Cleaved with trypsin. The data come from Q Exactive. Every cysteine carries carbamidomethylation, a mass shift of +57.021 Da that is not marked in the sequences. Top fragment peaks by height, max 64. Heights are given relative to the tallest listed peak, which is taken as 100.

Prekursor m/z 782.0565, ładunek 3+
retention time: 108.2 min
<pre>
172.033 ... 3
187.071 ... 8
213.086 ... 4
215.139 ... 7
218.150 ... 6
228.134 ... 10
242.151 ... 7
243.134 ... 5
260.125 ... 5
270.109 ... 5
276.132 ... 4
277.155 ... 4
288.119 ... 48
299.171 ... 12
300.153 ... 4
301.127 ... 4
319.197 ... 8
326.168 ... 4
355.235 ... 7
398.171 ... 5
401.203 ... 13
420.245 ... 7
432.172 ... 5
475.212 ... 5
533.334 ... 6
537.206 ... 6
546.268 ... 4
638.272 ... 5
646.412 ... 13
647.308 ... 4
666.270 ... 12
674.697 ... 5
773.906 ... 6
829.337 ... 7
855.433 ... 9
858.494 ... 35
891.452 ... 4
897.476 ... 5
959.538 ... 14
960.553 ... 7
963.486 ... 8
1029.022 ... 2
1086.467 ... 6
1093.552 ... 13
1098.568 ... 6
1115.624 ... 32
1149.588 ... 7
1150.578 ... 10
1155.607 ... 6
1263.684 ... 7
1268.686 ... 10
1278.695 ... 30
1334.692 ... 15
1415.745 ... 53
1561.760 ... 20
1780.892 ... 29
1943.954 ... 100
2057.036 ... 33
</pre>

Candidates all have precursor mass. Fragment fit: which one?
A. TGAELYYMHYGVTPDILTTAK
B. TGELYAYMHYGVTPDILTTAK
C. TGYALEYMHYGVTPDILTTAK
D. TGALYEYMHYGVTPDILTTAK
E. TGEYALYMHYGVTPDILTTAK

B

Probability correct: 0.99
Peak labels:
mz,ion
218.150,y2
319.197,y3
420.245,y4
533.334,y5
646.412,y6
858.494,y8
959.538,y9
1115.624,y11
1278.695,y12
1415.745,y13
773.906,y14^2
855.433,y15^2
1780.892,y16
1943.954,y17
2057.036,y18
1029.022,y18^2
1093.552,y19^2
288.119,b3
401.203,b4
963.486,y17-H2O^2
270.109,b3-H2O
260.125,a3
187.071,int GE
213.086,int PD
215.139,int LT
243.134,int EL
277.155,int LY
300.153,int GEL
301.127,int HY
326.168,int PDI
398.171,int YAY
432.172,int YMH